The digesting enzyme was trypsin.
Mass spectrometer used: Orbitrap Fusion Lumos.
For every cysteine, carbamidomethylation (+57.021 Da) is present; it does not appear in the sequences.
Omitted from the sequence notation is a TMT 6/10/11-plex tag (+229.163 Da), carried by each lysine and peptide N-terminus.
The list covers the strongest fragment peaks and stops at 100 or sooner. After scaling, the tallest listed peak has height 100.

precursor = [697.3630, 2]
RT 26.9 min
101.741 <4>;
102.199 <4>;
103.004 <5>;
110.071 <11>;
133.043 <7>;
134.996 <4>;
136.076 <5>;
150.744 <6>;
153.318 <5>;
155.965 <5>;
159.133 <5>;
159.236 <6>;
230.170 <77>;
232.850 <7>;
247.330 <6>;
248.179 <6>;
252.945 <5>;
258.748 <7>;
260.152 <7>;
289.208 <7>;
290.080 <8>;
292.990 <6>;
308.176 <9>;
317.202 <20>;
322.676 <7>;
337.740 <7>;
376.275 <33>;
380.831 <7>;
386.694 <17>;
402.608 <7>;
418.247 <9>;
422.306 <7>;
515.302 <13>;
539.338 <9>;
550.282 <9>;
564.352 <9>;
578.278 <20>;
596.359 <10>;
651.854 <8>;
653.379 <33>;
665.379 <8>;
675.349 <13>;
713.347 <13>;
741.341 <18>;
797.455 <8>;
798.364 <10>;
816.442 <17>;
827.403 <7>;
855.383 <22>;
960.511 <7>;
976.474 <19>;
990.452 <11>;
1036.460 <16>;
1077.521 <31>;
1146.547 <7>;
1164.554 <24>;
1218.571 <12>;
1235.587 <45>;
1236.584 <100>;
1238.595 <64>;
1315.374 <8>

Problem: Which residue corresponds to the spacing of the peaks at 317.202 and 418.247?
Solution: The interval measures 101.045 and matches threonine (T), residue mass 101.048.

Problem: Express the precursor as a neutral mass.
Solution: Using (m/z − 1.00728) × 2, the mass is 1392.711 Da.

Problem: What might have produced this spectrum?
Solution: STCYGGYK
P(correct): 0.99

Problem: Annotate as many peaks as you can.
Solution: whole tag = 230.170 | y1 = 376.275 | y4 = 653.379 | y7 = 1077.521 | b6 = 855.383 | b3 = 578.278 | b1 = 317.202 | y6 = 976.474 | b4 = 741.341 | y5 = 816.442 | a4 = 713.347 | y3 = 596.359 | b5 = 798.364 | b2 = 418.247 | y2 = 539.338 | a3 = 550.282 | a1 = 289.208 | imm C(cam) = 133.043 | imm Y = 136.076

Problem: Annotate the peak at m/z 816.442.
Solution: The identity of the m/z 816.442 peak is y5: the last 5 residues (YGGYK), charge 1+.

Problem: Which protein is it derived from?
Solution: Fibrillin 1 (FBN1, A0ABI7XLN5), residues 659 to 666.

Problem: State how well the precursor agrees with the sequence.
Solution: A theoretical m/z of 697.3629 puts the error at +0.1 ppm.